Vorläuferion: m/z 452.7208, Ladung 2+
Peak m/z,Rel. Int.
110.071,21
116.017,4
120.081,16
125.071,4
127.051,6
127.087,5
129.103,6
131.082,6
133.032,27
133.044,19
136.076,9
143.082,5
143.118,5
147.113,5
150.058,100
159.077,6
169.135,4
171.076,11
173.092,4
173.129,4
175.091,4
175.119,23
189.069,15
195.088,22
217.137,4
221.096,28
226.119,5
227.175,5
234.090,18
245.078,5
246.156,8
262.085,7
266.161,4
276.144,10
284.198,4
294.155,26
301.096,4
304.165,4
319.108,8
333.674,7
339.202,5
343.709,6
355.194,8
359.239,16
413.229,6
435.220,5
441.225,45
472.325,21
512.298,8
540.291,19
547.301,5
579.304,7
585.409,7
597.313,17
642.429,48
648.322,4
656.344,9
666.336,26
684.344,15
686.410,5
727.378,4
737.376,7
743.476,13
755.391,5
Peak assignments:
150.058: y1 +M
221.096: y2 +A
195.088: b2 +HG
294.155: b3 +V
441.225: b4 +F
540.291: b5 +V
597.313: b6 +G
684.344: b7 +S
755.391: b8 +A
276.144: b3-H2O
579.304: b6-H2O
666.336: b7-H2O
333.674: b7-H2O++
737.376: b8-H2O
266.161: a3
413.229: a4
512.298: a5
131.082: SA-CO internal
159.077: SA internal
304.165: GVF internal
110.071: H immonium
120.081: F immonium
Proposed peptide: HGVFVGSAM
Confidence in the match: 99%
Formula: C40H61N11O11S; Precursor error: -0.2 ppm; Cleavages seen: 7 of 8; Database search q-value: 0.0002; Protein: Phosphoenolpyruvate carboxykinase [GTP], mitochondrial (PCK2, Q16822); Position in protein: 470-478; Peptide ends: one end was not made by the enzyme; Order taken from the database: H1-G2

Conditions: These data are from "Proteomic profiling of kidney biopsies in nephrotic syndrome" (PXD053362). The sample material stems from Homo sapiens. Conditions of this sample: material: laser-microdissected kidney biopsy tissue (FFPE); clinical group: idiopathic nephrotic syndrome. Proteins were proteolysed with trypsin. The instrument was Orbitrap Exploris 480, and the fragmentation method was HCD.